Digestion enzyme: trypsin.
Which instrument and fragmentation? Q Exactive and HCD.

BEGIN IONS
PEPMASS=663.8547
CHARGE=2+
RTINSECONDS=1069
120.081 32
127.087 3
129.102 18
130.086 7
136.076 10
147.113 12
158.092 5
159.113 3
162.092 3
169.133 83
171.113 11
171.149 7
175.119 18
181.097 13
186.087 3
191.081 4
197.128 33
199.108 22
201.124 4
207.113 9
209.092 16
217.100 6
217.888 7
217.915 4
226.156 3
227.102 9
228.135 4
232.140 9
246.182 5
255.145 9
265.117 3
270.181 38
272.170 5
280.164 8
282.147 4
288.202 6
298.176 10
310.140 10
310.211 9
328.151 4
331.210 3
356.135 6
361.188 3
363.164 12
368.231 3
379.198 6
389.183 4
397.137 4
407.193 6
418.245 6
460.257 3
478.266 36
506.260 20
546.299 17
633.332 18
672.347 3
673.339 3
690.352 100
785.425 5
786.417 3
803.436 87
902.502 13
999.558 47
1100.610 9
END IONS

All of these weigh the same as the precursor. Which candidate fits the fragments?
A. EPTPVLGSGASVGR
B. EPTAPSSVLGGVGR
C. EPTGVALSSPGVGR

Which one? A, EPTPVLGSGASVGR. The b and y ion matches total 13 for A, 7 for B and 7 for C.

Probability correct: 99%
Annotation: y1-NH3 at 158.09 | internal-PV-CO at 169.13 | internal-LG at 171.11 | y1 at 175.12 | internal-PV at 197.13 | a2 at 199.11 | b2-H2O at 209.09 | b2 at 227.10 | y2 at 232.14 | internal-VLG at 270.18 | internal-TPV-H2O at 280.16 | internal-TPV at 298.18 | b3-H2O at 310.14 | internal-PVL at 310.21 | b3 at 328.15 | y3 at 331.21 | b4-H2O at 407.19 | y4 at 418.25 | b5-H2O at 506.26 | y6 at 546.30 | y7 at 633.33 | y8-H2O at 672.35 | y8 at 690.35 | y9-H2O at 785.43 | y9-NH3 at 786.42 | y9 at 803.44 | y10 at 902.50 | y11 at 999.56 | y12 at 1100.61